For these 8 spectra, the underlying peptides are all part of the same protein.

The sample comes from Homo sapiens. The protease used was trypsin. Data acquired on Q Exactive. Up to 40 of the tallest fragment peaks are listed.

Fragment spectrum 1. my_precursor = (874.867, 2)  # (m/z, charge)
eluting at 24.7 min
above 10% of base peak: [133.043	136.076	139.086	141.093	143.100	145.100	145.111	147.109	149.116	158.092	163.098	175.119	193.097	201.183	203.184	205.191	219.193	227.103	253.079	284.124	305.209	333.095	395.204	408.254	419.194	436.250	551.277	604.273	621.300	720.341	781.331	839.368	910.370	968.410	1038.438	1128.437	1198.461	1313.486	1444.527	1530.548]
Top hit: (itraq8)-MDC(cam)QEC(cam)PEGYR
Confidence: very high, 99%
Not ruled out: none
Peak labels: 551.277 (b2) | 395.204 (y3) | 1198.461 (y9) | 436.250 (b1) | 175.119 (y1) | 621.300 (y5) | 781.331 (y6) | 136.076 (Y immonium) | 1313.486 (y10) | 604.273 (y5-17) | 158.092 (y1-17) | 284.124 (int(PEG)) | 968.410 (b5) | 227.103 (int(PE)) | 408.254 (a1) | 1128.437 (b6) | 839.368 (b4) | 910.370 (y7) | 133.043 (C(cam) immonium) | 1038.438 (y8)

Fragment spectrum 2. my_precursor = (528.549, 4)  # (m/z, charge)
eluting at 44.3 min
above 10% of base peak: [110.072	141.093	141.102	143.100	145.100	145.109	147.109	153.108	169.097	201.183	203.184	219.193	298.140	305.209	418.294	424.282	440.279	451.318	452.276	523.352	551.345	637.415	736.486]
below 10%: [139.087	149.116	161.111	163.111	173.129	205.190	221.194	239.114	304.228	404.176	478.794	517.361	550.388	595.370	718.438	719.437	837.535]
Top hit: (itraq8)-FVPAEMGTHTVSVK(itraq8)
Confidence: very high, 99%
Not ruled out: none
Peak labels: 452.276 (b1) | 551.345 (b2) | 451.318 (y1) | 110.072 (H immonium) | 637.415 (y3) | 424.282 (a1) | 141.102 (int(PA-28)) | 169.097 (int(PA)) | 305.209 (cleaved tag) | 298.140 (int(PAE)) | 523.352 (a2) | 736.486 (y4) | 239.114 (int(TH)) | 837.535 (y5) | 550.388 (y2) | 478.794 (y6-18^2+) | 719.437 (b4)

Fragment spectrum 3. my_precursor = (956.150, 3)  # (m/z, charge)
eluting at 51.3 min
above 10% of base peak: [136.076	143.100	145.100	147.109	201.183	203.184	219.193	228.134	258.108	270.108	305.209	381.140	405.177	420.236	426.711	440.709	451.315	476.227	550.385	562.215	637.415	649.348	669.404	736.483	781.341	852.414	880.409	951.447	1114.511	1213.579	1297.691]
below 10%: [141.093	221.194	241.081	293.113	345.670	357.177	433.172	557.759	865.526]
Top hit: (itraq8)-DGSC(cam)GVAYVVQEPGDYEVSVK(itraq8)
Confidence: very high, 99%
Not ruled out: none
Peak labels: 136.076 (Y immonium) | 951.447 (b7) | 451.315 (y1) | 637.415 (y3) | 270.108 (int(PGD)) | 1114.511 (b8) | 880.409 (b6) | 781.341 (b5) | 420.236 (b1) | 562.215 (int(PGDYE)) | 736.483 (y4) | 228.134 (int(VQ)) | 1297.691 (y9) | 258.108 (int(QE)) | 550.385 (y2) | 1213.579 (b9) | 852.414 (a6) | 649.348 (y9^2+) | 305.209 (cleaved tag) | 293.113 (int(YE)) | 357.177 (int(VQE)) | 433.172 (int(PGDY)) | 865.526 (y5)

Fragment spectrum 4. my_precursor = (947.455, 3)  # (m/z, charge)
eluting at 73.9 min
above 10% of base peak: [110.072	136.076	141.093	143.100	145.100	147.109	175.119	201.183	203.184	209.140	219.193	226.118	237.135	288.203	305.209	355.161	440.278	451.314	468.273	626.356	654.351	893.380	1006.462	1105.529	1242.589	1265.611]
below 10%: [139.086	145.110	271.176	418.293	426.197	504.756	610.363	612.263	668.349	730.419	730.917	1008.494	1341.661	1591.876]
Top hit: (itraq8)-YWPQEAGEYAVHVLC(cam)NSEDIR
Confidence: very high, 99%
Not ruled out: none
Peak labels: 288.203 (y2) | 110.072 (H immonium) | 468.273 (b1) | 136.076 (Y immonium) | 654.351 (b2) | 1006.462 (y8) | 175.119 (y1) | 1105.529 (y9) | 1242.589 (y10) | 237.135 (int(VH)) | 626.356 (a2) | 355.161 (int(PQE)) | 209.140 (int(VH-28)) | 226.118 (int(PQ)) | 440.278 (a1) | 893.380 (y7) | 1265.611 (b8) | 612.263 (int(PQEAGE)) | 271.176 (y2-17) | 1341.661 (y11) | 426.197 (int(PQEA))

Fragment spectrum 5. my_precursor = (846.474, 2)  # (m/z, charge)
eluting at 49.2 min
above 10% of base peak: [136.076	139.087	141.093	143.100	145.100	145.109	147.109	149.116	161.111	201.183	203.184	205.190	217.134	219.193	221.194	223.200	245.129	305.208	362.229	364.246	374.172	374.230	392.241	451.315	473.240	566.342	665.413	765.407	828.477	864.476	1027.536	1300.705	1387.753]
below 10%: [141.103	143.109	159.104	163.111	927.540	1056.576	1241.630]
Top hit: (itraq8)-SPFEVYVDK(itraq8)
Confidence: very high, 99%
Not ruled out: none
Peak labels: 392.241 (b1) | 451.315 (y1) | 765.407 (b4) | 566.342 (y2) | 374.172 (int(PFE)) | 828.477 (y4) | 1300.705 (y8) | 864.476 (b5) | 136.076 (Y immonium) | 665.413 (y3) | 364.246 (a1) | 473.240 (int(PFEV)) | 1027.536 (b6) | 927.540 (y5) | 1056.576 (y6) | 1241.630 (b8)

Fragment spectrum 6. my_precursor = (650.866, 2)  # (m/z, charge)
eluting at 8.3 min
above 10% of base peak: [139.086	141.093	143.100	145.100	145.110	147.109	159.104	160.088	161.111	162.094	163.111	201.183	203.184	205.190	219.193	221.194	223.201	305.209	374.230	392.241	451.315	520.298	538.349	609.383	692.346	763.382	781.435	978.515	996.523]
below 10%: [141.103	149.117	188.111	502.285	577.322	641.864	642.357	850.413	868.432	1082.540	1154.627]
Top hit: (itraq8)-SQGDASK(itraq8)
Confidence: very high, 99%
Not ruled out: none
Peak labels: 692.346 (b4) | 451.315 (y1) | 609.383 (y3) | 392.241 (b1) | 520.298 (b2) | 305.209 (cleaved tag) | 781.435 (y5) | 538.349 (y2) | 763.382 (b5) | 850.413 (b6) | 577.322 (b3) | 641.864 (prec-18^2+) | 502.285 (b2-18) | 642.357 (prec-17^2+)

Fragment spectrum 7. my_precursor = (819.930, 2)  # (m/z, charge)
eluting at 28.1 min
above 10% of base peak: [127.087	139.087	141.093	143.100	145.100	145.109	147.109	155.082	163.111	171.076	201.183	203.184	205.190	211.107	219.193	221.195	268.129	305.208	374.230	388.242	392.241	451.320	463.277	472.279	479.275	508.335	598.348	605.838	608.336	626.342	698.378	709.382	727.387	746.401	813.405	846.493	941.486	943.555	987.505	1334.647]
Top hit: (itraq8)-SSFTVDC(cam)SK(itraq8)
Confidence: very high, 99%
Not ruled out: none
Peak labels: 392.241 (b1) | 941.486 (b6) | 698.378 (y3) | 727.387 (b4) | 451.320 (y1) | 598.348 (a3) | 709.382 (b4-18) | 626.342 (b3) | 813.405 (y4) | 479.275 (b2) | 608.336 (b3-18)

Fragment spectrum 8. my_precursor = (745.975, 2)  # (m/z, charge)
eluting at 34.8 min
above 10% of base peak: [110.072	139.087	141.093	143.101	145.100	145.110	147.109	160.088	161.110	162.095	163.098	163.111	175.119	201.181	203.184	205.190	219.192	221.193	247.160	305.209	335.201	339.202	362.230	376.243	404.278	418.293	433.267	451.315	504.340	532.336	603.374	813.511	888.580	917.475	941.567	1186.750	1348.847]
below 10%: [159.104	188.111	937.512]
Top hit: (itraq8)-AGVAPLQVK(itraq8)
Confidence: very high, 99%
Not ruled out: none
Peak labels: 603.374 (b4) | 532.336 (b3) | 451.315 (y1) | 305.209 (cleaved tag) | 376.243 (b1) | 504.340 (a3) | 941.567 (b7) | 433.267 (b2) | 339.202 (int(PLQ)) | 888.580 (y5) | 813.511 (b6)

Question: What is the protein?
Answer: Filamin-A (FLNA, P21333).